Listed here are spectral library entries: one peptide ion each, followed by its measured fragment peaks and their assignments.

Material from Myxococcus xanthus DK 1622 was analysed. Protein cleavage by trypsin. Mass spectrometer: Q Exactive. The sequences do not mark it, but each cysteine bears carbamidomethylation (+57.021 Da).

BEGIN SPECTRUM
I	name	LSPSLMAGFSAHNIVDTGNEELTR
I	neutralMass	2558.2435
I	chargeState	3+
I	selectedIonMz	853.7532
| Mass | abundance % | assignment |
| ----- | ----- | ----- |
| 1133.54 | 100 | y10 |
| 1034.47 | 94 | y9 |
| 919.45 | 78 | y8 |
| 1031.49 | 71 | y19²⁺ |
| 965.97 | 70 | y18²⁺ |
| 185.09 | 69 | SP internal |
| 298.18 | 65 | b3 |
| 280.17 | 62 | b3-H2O |
| 930.44 | 58 | y17²⁺ |
| 557.26 | 55 |  |
| 1360.67 | 52 | y12 |
| 1131.55 | 47 | y21²⁺ |
| 1246.63 | 38 | y11 |
| 1088.03 | 36 | y20²⁺ |
| 818.40 | 34 | y7 |
| 201.12 | 31 | b2 |
| 1180.08 | 30 | y22²⁺ |
| 1217.58 | 29 |  |
| 1059.50 | 26 |  |
| 500.24 | 25 |  |
| 1281.64 | 24 |  |
| 749.37 | 24 | y13²⁺ |
| 739.44 | 24 |  |
| 1497.73 | 23 | y13 |
| 429.22 | 22 | PSLM internal |
| 613.80 | 21 |  |
| 518.29 | 20 | y4 |
| 912.44 | 19 |  |
| 787.38 | 19 | y22³⁺ isotope |
| 1022.97 | 16 | y19-NH3²⁺ |
| 599.80 | 16 |  |
| 727.35 | 15 |  |
| 1123.04 | 15 | y21-NH3²⁺ |
| 1130.55 | 14 |  |
| 929.43 | 14 |  |
| 614.29 | 14 |  |
| 647.35 | 13 |  |
| 840.40 | 13 |  |
| 1278.64 | 12 |  |
| 1149.57 | 12 |  |
| 922.45 | 12 |  |
| 957.45 | 12 | y18-NH3²⁺ |
| 1058.50 | 12 |  |
| 828.40 | 12 | y15²⁺ |
| 276.17 | 11 | y2 |
| 798.39 | 11 |  |
| 901.94 | 11 | y16²⁺ |
| 787.05 | 11 | y22³⁺ |
| 282.17 | 11 |  |
| 217.08 | 11 | DT internal |
| 810.39 | 11 |  |
| 1288.61 | 11 |  |
| 1022.48 | 11 | y19-H2O²⁺ |
| 254.11 | 11 |  |
| 1655.81 | 11 | y15 |
| 219.11 | 10 |  |
| 816.34 | 10 |  |
| 543.26 | 10 |  |
| 911.44 | 10 |  |
| 761.37 | 10 | y6 |
| 270.18 | 10 | a3 |
| 389.25 | 10 | y3 |
| 367.20 | 10 | b4-H2O |
| 1343.65 | 10 | y12-NH3 |
END SPECTRUM
Confidence: very strong

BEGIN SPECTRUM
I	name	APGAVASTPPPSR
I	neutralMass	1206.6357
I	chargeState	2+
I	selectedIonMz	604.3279
| Mass | abundance % | assignment |
| ----- | ----- | ----- |
| 553.31 | 100 | y5 |
| 812.42 | 98 | y8 |
| 226.12 | 94 | b3 |
| 741.39 | 63 | y7 |
| 297.16 | 53 | b4 |
| 141.10 | 49 | a2 |
| 911.49 | 49 | y9 |
| 396.22 | 45 | b5 |
| 175.12 | 43 | y1 |
| 129.10 | 43 |  |
| 325.19 | 42 | PGAV internal |
| 269.16 | 38 | a4 |
| 368.23 | 38 | a5 |
| 147.11 | 37 |  |
| 1039.55 | 36 | y11 |
| 136.08 | 36 |  |
| 248.16 | 34 |  |
| 84.08 | 29 |  |
| 297.19 | 29 |  |
| 574.82 | 28 |  |
| 169.10 | 27 | b2 |
| 155.08 | 23 | PG internal |
| 536.28 | 23 | b7-H2O |
| 130.09 | 23 |  |
| 490.78 | 22 |  |
| 171.11 | 14 | AV internal |
| 181.10 | 13 | TP-H2O internal |
| 86.10 | 12 |  |
| 456.26 | 12 | y4 |
| 351.20 | 12 |  |
| 760.39 | 11 |  |
| 912.49 | 10 |  |
| 110.07 | 10 |  |
| 480.25 | 10 |  |
| 467.26 | 10 | b6 |
| 732.39 | 9 |  |
| 272.17 | 8 |  |
| 654.36 | 8 | y6 |
| 221.13 | 8 |  |
| 368.19 | 8 |  |
| 515.76 | 8 |  |
| 199.11 | 8 | TP internal |
| 158.09 | 7 | y1-NH3 |
| 112.09 | 6 | imm(R-NH3) |
END SPECTRUM
Confidence: very strong

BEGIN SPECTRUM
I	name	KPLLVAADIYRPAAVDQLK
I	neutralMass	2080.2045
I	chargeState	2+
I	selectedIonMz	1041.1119
| Mass | abundance % | assignment |
| ----- | ----- | ----- |
| 1530.82 | 100 | y14 |
| 1032.60 | 88 | precursor-NH3²⁺ |
| 551.39 | 82 | b5 |
| 977.06 | 65 | y18²⁺ |
| 452.32 | 64 | b4 |
| 1032.11 | 58 | precursor-H2O²⁺ |
| 1629.91 | 58 | y15 |
| 324.23 | 55 | PLL internal |
| 1459.79 | 53 | y13 |
| 968.56 | 46 | y18-NH3²⁺ |
| 821.36 | 46 |  |
| 339.24 | 46 | b3 |
| 622.43 | 42 | b6 |
| 401.20 | 40 |  |
| 1388.75 | 40 | y12 |
| 321.23 | 39 | b3-H2O |
| 211.14 | 37 | PL internal |
| 1273.73 | 37 | y11 |
| 847.49 | 37 | b16²⁺ |
| 226.16 | 35 | b2 |
| 1742.99 | 35 | y16 |
| 330.17 | 34 |  |
| 808.50 | 34 | b8 |
| 822.36 | 33 |  |
| 911.52 | 32 | b17²⁺ |
| 1240.74 | 32 | b11 |
| 1693.98 | 31 | b16 |
| 841.49 | 31 | y8 |
| 968.07 | 31 | b18²⁺ |
| 388.26 | 27 | y3 |
| 432.22 | 27 |  |
| 187.14 | 25 |  |
| 1160.65 | 25 | y10 |
| 693.47 | 24 | b7 |
| 1684.76 | 24 |  |
| 215.14 | 23 |  |
| 423.30 | 22 | PLLV internal |
| 1440.60 | 21 |  |
| 370.25 | 13 | y3-H2O |
| 299.17 | 13 |  |
| 503.28 | 13 | y4 |
| 1439.60 | 12 |  |
| 147.11 | 12 | y1 |
| 371.23 | 12 | y3-NH3 |
| 602.35 | 11 | y5 |
| 228.13 | 11 |  |
| 523.40 | 11 | a5 |
| 921.58 | 10 | b9 |
| 981.39 | 10 |  |
| 1856.08 | 10 | y17 |
| 1954.15 | 10 |  |
| 1143.59 | 10 |  |
| 383.19 | 9 |  |
| 1631.86 | 9 |  |
| 395.30 | 9 |  |
| 1024.11 | 9 |  |
| 843.38 | 9 |  |
| 1550.67 | 9 |  |
| 260.20 | 8 | y2 |
| 185.13 | 8 |  |
| 898.02 | 8 |  |
| 183.15 | 8 | PL-CO internal |
| 175.12 | 8 |  |
| 871.99 | 8 | y16²⁺ |
END SPECTRUM
Confidence: very strong